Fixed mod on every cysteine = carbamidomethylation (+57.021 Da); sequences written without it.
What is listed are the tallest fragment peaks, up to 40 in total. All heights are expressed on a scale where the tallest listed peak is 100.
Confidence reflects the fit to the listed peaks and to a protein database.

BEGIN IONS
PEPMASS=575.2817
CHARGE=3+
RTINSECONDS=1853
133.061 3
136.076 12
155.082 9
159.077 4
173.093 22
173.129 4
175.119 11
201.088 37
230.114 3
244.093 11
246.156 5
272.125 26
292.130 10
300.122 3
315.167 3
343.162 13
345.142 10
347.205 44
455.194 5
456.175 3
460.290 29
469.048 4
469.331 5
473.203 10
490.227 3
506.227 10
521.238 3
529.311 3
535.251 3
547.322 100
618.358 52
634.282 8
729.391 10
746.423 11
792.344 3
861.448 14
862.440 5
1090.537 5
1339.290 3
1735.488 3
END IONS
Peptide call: AEAAYQTGADQASITAR
Reliability: 0.99
Other contenders: none in contention
Molecular formula: C71H114N22O28
Monoisotopic mass: 1722.8173 Da
Precursor mass error: +3.5 ppm
From protein: Diablo IAP-binding mitochondrial protein (DIABLO, Q9NR28)
Organism: Homo sapiens
Neutral mass: 1722.823 Da
Order not fixed by the main ion series: A1-E2, T7-A9
Fragment ions: 175.119 is y1; 246.156 is y2; 347.205 is y3; 460.290 is y4; 547.322 is y5; 618.358 is y6; 746.423 is y7; 861.448 is y8; 201.088 is b2; 272.125 is b3; 343.162 is b4; 506.227 is b5; 634.282 is b6; 529.311 is y5-H2O; 729.391 is y7-NH3; 173.093 is a2; 315.167 is a4; 159.077 is TG internal; 230.114 is QT internal; 244.093 is DQ internal; 292.130 is YQ internal; 345.142 is TGAD internal; 136.076 is imm. Y

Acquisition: Source species: Homo sapiens. Fragmentation method: HCD.